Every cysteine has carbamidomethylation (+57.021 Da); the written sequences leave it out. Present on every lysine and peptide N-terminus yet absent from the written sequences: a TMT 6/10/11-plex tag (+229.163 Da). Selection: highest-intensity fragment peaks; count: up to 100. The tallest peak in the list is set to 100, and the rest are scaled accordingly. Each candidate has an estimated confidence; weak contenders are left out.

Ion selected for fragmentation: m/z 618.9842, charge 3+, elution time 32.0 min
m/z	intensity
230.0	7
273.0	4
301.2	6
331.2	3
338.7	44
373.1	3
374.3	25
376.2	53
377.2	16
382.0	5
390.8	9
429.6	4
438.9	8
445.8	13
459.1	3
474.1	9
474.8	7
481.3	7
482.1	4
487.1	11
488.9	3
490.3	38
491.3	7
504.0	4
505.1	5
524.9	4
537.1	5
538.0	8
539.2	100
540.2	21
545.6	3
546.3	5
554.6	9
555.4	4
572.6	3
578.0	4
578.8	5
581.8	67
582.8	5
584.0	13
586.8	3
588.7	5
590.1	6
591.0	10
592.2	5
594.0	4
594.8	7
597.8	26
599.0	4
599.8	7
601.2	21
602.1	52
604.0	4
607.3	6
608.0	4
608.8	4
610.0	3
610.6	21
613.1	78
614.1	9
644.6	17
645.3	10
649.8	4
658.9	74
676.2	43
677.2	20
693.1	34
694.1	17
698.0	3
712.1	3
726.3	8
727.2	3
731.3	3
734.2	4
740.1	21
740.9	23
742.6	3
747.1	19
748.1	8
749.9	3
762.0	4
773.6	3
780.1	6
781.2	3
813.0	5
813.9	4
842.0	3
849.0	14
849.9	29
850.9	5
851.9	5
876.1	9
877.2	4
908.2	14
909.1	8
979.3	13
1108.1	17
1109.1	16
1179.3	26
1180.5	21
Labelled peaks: {"y1": 376.2, "y2": 539.2, "y3": 676.2, "y3++": 338.7, "y4": 747.1, "y4++": 374.3, "y5": 876.1, "y5++": 438.9, "y7++": 538.0, "y8++": 581.8, "b3": 578.0, "b4": 693.1, "b5": 780.1, "b6": 908.2, "b7": 979.3, "b7++": 490.3, "b8": 1108.1, "b8++": 554.6, "b9": 1179.3, "b10++": 658.9, "b6-H2O++": 445.8, "y6++ or b2-NH3": 474.1, "b11++ or y11++": 740.1, "prec-H2O+++": 613.1, "y2 13C": 540.2, "y3 13C": 677.2, "b4 13C": 694.1, "y4 13C": 748.1, "b5 13C": 781.2, "y5 13C": 877.2, "b6 13C": 909.1, "b9 13C": 1180.5}
Proposed peptide: FNSDSQAEAHYK (99%)
Mods: only the fixed ones; Formula: C76[13C]8H125N19[15N]2O26; Calculated mass: 1853.9314 Da; Matched intensity: 61%; Bonds covered: 9 of 11; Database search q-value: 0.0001; Neutral mass: 1853.931 Da; Order taken from the database: F1-S3

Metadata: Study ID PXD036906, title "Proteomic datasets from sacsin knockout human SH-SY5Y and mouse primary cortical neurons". The analysed material came from Mus musculus. Peptides were produced with trypsin as the protease. The experiment used CID for fragmentation. Fragments were measured at unit resolution, so match them within 0.5 m/z.